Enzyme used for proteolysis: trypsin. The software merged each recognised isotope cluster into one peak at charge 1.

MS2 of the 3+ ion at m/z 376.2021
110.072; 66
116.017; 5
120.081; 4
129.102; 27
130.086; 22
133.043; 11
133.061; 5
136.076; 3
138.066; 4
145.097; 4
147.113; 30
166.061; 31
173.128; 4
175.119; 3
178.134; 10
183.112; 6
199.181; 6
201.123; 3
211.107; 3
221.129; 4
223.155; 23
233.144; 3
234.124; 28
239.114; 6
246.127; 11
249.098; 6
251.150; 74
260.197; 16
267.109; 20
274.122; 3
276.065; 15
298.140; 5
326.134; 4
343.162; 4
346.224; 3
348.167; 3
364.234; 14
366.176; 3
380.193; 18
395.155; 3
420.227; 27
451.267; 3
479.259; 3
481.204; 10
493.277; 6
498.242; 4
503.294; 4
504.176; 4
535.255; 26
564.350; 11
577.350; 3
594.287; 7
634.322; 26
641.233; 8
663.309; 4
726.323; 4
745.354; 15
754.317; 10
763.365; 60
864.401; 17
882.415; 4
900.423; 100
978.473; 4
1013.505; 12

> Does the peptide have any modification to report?
Yes. What should be reported: carbamidomethylation on C7.

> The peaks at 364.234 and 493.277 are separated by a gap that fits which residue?
The gap equals 129.043 and corresponds to glutamate (E), which has a residue mass of 129.043.

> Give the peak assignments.
900.423 → y7
251.150 → internal-LH
110.072 → immonium H
763.365 → y6
147.113 → y1
420.227 → y3
129.102 → y1-H2O
634.322 → y5
535.255 → y4
223.155 → internal-LH-CO
130.086 → y1-NH3
267.109 → internal-HE
380.193 → internal-LHE
260.197 → y2
276.065 → internal-DC[+57.0215]
745.354 → y6-H2O
364.234 → b3
1013.505 → y8
133.043 → immonium C(cam)
246.127 → internal-C[+57.0215]L-CO
481.204 → internal-HEVD
239.114 → internal-HE-CO
493.277 → b4
199.181 → a2
249.098 → internal-HE-H2O
504.176 → internal-EVDC[+57.0215]
882.415 → y7-H2O
479.259 → internal-LHEV
274.122 → internal-C[+57.0215]L
348.167 → internal-HEV-H2O
346.224 → b3-H2O
366.176 → internal-HEV

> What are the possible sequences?
LLHEVDC[+57.0215]LK (confident)

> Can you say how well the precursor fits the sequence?
Against the calculated m/z of 376.2024, the error is -0.7 ppm.

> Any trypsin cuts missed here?
No missed sites.

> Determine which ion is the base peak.
The peak at m/z 900.423 is y7: the last 7 residues (HEVDCLK), charge 1+.